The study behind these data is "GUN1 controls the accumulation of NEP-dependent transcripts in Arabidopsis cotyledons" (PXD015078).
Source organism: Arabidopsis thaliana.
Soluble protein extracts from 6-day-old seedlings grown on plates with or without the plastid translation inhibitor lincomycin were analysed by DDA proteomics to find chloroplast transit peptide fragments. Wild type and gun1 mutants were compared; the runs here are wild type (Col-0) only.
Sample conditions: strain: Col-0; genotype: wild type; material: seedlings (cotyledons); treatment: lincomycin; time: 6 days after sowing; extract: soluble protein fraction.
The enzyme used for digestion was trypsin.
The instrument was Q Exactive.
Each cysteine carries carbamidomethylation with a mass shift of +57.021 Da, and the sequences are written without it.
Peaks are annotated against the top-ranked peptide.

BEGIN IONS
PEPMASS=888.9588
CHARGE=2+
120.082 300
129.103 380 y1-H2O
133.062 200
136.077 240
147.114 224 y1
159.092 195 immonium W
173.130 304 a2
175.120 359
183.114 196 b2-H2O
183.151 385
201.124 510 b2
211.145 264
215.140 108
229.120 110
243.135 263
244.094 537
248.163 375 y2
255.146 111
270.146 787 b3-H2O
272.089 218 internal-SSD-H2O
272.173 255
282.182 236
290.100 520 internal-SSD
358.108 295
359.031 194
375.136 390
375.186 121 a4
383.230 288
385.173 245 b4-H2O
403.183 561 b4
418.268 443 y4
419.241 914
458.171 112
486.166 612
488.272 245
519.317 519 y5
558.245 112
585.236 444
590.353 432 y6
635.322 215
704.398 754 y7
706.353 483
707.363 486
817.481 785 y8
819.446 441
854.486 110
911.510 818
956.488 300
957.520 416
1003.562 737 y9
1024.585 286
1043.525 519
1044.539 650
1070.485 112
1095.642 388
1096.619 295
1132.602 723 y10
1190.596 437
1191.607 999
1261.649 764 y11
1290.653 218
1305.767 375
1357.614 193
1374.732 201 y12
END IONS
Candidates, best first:
1. LSSDLEEWLNATGLTK (confidence 99%)
Modifications: none; Theoretical neutral mass: 1775.8941 Da; Matched intensity: 40%; Cleavages seen: 12 of 15; Neutral mass: 1775.903 Da; Order not shown by the fragments: L1-S2, S3-D4, G13-L14